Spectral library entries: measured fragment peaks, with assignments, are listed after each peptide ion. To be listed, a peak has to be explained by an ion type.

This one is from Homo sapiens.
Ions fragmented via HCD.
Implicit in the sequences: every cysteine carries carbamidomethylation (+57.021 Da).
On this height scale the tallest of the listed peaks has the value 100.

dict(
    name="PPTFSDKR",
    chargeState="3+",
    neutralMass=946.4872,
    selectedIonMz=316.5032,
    masses=np.array([120.08,143.60,171.11,175.12,181.10,199.11,221.13,249.12,253.14,284.15,286.19,296.16,303.21,310.50,326.67,328.17,346.18,350.13,377.20,416.72,418.24,425.72,443.23,487.26,505.27,548.24,634.33,645.29,652.34,735.38,753.39]),
    heights=np.array([9,5,22,23,7,21,6,3,3,3,2,5,100,3,3,6,3,2,7,6,8,36,6,2,19,20,3,3,53,4,35]),
    ann=["Imm-F","y2-NH3++","int. PT-CO","y1+","int. PT-H2O","int. PT","int. TF-CO","int. TF","y4++","y7+++","y2-NH3+","b3+","y2+","precursor-H2O+++","y5++","int. PTF-H2O","int. PTF","int. FSD","y6++","y7-H2O++","y3+","y7++","b4+","y4-H2O+","y4+","int. PTFSD","y5-H2O+","b6+","y5+","y6-H2O+","y6+"]
)
Probability correct: 0.99